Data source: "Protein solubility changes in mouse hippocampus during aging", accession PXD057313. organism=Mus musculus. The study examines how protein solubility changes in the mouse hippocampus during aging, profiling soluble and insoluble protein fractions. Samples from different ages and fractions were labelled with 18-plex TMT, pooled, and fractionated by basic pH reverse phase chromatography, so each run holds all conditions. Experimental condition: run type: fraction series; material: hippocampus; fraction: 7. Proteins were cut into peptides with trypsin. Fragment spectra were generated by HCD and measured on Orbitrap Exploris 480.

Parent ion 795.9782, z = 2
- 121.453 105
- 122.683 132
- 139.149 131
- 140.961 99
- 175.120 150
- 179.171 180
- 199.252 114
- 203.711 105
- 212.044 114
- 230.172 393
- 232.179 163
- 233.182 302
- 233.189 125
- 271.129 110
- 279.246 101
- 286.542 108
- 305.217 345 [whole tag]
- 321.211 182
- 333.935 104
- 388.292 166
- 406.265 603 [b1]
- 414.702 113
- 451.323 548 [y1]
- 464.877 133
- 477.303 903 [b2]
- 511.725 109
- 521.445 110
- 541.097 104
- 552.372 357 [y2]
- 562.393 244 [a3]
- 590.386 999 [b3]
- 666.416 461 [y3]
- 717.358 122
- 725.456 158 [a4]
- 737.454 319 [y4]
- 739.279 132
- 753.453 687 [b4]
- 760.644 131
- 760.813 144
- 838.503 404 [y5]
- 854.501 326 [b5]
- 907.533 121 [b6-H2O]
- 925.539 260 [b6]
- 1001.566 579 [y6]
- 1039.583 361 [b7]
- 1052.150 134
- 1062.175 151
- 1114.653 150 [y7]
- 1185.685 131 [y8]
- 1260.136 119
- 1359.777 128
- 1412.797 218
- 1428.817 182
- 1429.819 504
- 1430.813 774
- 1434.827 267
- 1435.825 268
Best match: [+304.2071]-TALYTANTK[+304.2071]
Match confidence: confident
Runners-up: none
Mods: a TMTpro tag on the N-terminus and a TMTpro tag on K9; Intensity explained: 54%; Cleavages seen: 8 of 8; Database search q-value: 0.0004; Protein match: Zinc finger CCHC domain-containing protein 14 (Zcchc14, Q8VIG0); Protein positions: 681-689; Species: Mus musculus; Residues whose order the peaks leave open: none